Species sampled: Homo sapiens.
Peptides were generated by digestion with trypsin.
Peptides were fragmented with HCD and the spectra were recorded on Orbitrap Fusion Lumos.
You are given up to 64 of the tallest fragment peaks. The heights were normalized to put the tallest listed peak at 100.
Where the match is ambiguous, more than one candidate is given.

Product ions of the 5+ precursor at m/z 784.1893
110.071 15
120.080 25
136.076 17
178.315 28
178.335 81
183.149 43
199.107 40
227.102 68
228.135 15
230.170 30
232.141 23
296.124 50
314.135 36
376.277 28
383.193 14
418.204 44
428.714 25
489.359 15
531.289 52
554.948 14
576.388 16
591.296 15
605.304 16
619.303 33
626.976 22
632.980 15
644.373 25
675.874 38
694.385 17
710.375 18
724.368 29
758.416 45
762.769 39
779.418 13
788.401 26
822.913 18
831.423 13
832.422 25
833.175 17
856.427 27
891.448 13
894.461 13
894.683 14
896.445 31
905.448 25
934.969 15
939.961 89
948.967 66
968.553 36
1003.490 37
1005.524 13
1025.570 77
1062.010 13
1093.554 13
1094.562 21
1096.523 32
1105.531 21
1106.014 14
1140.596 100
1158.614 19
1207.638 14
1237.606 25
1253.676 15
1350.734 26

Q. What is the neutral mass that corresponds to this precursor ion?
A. The expression (m/z − 1.00728) × 5 evaluates to 3915.910 Da.

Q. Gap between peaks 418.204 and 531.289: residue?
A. That is a gap of 113.085, so it matches leucine or isoleucine (L/I) (residue mass 113.084).

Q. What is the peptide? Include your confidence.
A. (tmt)-MTEQHFPHPIQSFSPESMPEPLN(deam)GPINILGEGR (confidence 0.99)

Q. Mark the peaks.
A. [(232.141, "y(2)"), (418.204, "y(4)"), (531.289, "y(5)"), (644.373, "y(6)"), (758.416, "y(7)"), (968.553, "y(9)"), (1025.570, "y(10)"), (1140.596, "y(11)"), (1253.676, "y(12)"), (1350.734, "y(13)"), (675.874, "y(13) 2+"), (591.296, "b(3)"), (856.427, "b(5)"), (428.714, "b(5) 2+"), (1003.490, "b(6)"), (1237.606, "b(8)"), (619.303, "b(8) 2+"), (724.368, "b(10) 2+"), (788.401, "b(11) 2+"), (554.948, "b(12) 3+"), (905.448, "b(13) 2+"), (948.967, "b(14) 2+"), (632.980, "b(14) 3+"), (1062.010, "b(16) 2+"), (1105.531, "b(17) 2+"), (822.913, "b(12)-H2O 2+"), (896.445, "b(13)-H2O 2+"), (939.961, "b(14)-H2O 2+"), (1096.523, "b(17)-H2O 2+"), (199.107, "int. PE-CO"), (227.102, "int. PE"), (228.135, "int. IN"), (296.124, "int. SPE-H2O"), (314.135, "int. SPE"), (383.193, "int. PLN(deam)G"), (110.071, "imm H"), (120.080, "imm F"), (230.170, "cleaved tag")]